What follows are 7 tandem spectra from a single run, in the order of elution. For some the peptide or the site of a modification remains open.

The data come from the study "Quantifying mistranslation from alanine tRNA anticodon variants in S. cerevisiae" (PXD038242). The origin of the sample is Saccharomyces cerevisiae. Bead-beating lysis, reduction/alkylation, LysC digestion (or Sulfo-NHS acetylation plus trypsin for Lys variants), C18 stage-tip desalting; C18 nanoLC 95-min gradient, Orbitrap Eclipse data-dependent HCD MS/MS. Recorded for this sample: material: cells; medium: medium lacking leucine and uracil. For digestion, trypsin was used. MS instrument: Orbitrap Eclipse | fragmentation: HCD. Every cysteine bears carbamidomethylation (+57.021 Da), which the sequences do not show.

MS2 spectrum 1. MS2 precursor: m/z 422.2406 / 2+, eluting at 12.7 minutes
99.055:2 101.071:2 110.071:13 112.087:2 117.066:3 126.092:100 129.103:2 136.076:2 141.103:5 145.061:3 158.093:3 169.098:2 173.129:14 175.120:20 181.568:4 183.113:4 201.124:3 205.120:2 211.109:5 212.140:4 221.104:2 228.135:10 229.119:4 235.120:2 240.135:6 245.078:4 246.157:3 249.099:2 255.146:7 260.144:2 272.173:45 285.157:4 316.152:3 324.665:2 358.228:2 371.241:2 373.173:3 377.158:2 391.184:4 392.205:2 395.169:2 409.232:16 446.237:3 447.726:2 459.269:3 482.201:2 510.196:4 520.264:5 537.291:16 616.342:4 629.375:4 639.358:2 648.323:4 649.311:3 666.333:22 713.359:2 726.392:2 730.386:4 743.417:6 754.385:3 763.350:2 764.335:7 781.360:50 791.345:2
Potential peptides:
1) LNK[+42.0106]AEAR - 0.90
Peak assignments: 175.120 [y1], 246.157 [y2], 446.237 [y4], 616.342 [y5], 730.386 [y6], 228.135 [b2], 158.093 [y1-17], 713.359 [y6-17], 211.109 [b2-17], 112.087 [immonium R-17], 126.092 [immonium K(ac)-17]

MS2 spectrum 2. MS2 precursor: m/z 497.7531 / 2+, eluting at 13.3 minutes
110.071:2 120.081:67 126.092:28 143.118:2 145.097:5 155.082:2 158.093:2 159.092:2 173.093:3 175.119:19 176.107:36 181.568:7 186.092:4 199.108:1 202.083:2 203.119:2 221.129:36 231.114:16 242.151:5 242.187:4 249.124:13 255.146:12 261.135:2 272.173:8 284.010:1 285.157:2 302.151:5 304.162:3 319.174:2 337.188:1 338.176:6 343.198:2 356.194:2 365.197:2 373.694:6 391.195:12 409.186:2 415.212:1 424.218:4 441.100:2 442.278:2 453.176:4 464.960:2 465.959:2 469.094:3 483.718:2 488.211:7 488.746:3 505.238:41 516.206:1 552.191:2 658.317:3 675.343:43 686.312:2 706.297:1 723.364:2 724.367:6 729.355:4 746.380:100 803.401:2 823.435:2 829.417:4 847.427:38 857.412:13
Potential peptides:
1) FTAK[+42.0106]NSER - 0.99
Peak assignments: 175.119 [y1], 304.162 [y2], 391.195 [y3], 505.238 [y4], 675.343 [y5], 338.176 [y5^2], 746.380 [y6], 373.694 [y6^2], 847.427 [y7], 424.218 [y7^2], 249.124 [b2], 158.093 [y1-17], 488.211 [y4-17], 658.317 [y5-17], 729.355 [y6-17], 829.417 [y7-18], 415.212 [y7-18^2], 231.114 [b2-18], 302.151 [b3-18], 221.129 [a2], 488.746 [precursor-18^2], 145.097 [internal TA-28], 155.082 [internal TA-18], 173.093 [internal TA], 202.083 [internal NS], 242.151 [internal AK[+42.0106]], 285.157 [internal K[+42.0106]N], 343.198 [internal TAK[+42.0106]], 356.194 [internal AK[+42.0106]N], 120.081 [immonium F], 126.092 [immonium K(ac)-17], 143.118 [immonium K(ac)]

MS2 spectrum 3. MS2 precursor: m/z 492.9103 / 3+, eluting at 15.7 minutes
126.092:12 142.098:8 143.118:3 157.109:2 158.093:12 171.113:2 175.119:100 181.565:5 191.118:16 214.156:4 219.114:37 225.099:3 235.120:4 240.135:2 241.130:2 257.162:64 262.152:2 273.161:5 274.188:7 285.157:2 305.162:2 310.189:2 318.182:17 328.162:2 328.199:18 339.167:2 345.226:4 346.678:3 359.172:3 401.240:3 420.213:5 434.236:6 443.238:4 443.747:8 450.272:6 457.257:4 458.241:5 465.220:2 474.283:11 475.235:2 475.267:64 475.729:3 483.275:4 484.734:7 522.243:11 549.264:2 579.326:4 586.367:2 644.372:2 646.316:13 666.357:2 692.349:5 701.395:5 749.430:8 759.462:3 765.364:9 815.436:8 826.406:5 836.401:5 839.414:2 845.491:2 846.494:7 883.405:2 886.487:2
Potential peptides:
1) ATQGK[+42.0106]GVM[+15.9949]PDGTTR - 0.70
2) [+42.0106]-ATQGKGVM[+15.9949]PDGTTR - 0.20
These differ only in where the modification sits.
Peak assignments (best match): 175.119 [y1], 434.236 [y4], 549.264 [y5], 646.316 [y6], 522.243 [b10^2], 157.109 [y1-18], 158.093 [y1-17], 666.357 [b7-18], 285.157 [internal GK[+42.0106]G], 126.092 [immonium K(ac)-17], 143.118 [immonium K(ac)]

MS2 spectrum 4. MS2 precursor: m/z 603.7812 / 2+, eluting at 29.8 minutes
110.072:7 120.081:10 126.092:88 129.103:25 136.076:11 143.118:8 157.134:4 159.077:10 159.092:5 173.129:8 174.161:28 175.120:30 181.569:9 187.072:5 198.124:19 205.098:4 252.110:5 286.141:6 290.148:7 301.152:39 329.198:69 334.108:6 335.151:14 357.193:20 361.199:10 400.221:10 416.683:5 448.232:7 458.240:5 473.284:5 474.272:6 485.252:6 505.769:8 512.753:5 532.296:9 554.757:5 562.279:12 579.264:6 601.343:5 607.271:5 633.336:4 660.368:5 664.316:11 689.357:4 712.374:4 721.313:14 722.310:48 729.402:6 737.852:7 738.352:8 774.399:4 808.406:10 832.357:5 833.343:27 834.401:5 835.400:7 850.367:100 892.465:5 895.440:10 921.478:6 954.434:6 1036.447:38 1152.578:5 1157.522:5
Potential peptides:
1) K[+42.0106]WQCNICR - 0.99
Peak assignments: 175.120 [y1], 335.151 [y2], 448.232 [y3], 562.279 [y4], 722.310 [y5], 850.367 [y6], 1036.447 [y7], 357.193 [b2], 485.252 [b3], 833.343 [y6-17], 143.118 [a1], 329.198 [a2], 126.092 [immonium K(ac)-17], 159.092 [immonium W]

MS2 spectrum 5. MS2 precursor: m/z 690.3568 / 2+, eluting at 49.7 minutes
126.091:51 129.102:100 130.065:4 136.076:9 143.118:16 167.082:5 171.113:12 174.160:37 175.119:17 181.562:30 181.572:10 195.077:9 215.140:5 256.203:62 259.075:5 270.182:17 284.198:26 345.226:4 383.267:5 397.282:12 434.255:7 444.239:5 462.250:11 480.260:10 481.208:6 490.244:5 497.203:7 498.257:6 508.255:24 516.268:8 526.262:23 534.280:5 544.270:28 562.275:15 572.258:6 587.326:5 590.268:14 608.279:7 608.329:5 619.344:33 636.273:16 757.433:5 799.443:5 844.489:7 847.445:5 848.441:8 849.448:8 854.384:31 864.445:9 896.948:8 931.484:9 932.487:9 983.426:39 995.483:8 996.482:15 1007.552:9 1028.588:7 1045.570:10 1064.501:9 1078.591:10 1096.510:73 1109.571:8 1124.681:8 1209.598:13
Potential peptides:
1) K[+42.0106]LLEYCINER - 0.99
Peak assignments: 175.119 [y1], 854.384 [y6], 983.426 [y7], 1096.510 [y8], 1209.598 [y9], 284.198 [b2], 397.282 [b3], 143.118 [a1], 256.203 [a2], 126.091 [immonium K(ac)-17], 136.076 [immonium Y]

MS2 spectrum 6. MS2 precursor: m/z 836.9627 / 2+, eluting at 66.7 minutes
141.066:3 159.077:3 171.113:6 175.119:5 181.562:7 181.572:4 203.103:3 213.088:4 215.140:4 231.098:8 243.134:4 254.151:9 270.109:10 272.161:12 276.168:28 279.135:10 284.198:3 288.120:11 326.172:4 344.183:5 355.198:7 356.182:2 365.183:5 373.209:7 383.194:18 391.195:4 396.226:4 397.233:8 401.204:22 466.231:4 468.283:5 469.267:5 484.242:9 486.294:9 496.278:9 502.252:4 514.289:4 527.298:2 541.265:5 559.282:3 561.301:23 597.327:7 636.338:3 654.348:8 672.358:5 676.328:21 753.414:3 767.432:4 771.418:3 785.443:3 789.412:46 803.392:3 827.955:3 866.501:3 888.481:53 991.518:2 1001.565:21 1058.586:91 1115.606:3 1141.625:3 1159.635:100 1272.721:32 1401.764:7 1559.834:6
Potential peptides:
1) IGTELTGLVIDK[+42.0106]DTR - 0.99
Peak assignments: 175.119 [y1], 276.168 [y2], 391.195 [y3], 561.301 [y4], 676.328 [y5], 789.412 [y6], 888.481 [y7], 1001.565 [y8], 1058.586 [y9], 1159.635 [y10], 1272.721 [y11], 1401.764 [y12], 1559.834 [y14], 171.113 [b2], 272.161 [b3], 401.204 [b4], 514.289 [b5], 672.358 [b7], 785.443 [b8], 1141.625 [y10-18], 771.418 [y14-18^2], 254.151 [b3-18], 383.194 [b4-18], 496.278 [b5-18], 597.327 [b6-18], 654.348 [b7-18], 767.432 [b8-18], 866.501 [b9-18], 373.209 [a4], 486.294 [a5], 827.955 [precursor-18^2], 141.066 [internal GT-18], 159.077 [internal GT], 203.103 [internal TE-28], 213.088 [internal TE-18], 215.140 [internal LT], 231.098 [internal TE], 243.134 [internal EL], 270.109 [internal GTE-18], 288.120 [internal GTE], 326.172 [internal TEL-18], 344.183 [internal TEL]

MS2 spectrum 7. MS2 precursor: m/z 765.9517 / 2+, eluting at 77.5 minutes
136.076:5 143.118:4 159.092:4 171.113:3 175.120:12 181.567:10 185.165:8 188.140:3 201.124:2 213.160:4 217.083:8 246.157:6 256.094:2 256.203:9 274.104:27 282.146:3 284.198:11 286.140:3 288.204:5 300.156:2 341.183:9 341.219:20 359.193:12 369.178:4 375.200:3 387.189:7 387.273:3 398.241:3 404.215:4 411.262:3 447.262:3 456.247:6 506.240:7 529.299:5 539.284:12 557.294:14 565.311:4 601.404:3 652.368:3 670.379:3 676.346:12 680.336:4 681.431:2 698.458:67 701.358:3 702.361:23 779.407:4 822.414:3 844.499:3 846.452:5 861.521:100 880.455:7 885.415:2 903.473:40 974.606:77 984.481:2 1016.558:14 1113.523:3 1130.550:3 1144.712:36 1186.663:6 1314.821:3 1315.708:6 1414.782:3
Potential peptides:
1) TDGLK[+42.0106]IYPTLVIR - 0.99
Peak assignments: 175.120 [y1], 288.204 [y2], 387.273 [y3], 601.404 [y5], 698.458 [y6], 861.521 [y7], 974.606 [y8], 1144.712 [y9], 1314.821 [y11], 217.083 [b2], 274.104 [b3], 387.189 [b4], 557.294 [b5], 670.379 [b6], 681.431 [y6-17], 341.219 [y6-17^2], 844.499 [y7-17], 256.094 [b3-18], 369.178 [b4-18], 539.284 [b5-18], 652.368 [b6-18], 359.193 [a4], 529.299 [a5], 171.113 [internal GL], 185.165 [internal LV-28], 213.160 [internal LV], 256.203 [internal LK[+42.0106]-28], 284.198 [internal LK[+42.0106]], 286.140 [internal DGL], 411.262 [internal PTLV], 447.262 [internal K[+42.0106]IY], 456.247 [internal DGLK[+42.0106]], 136.076 [immonium Y], 143.118 [immonium K(ac)]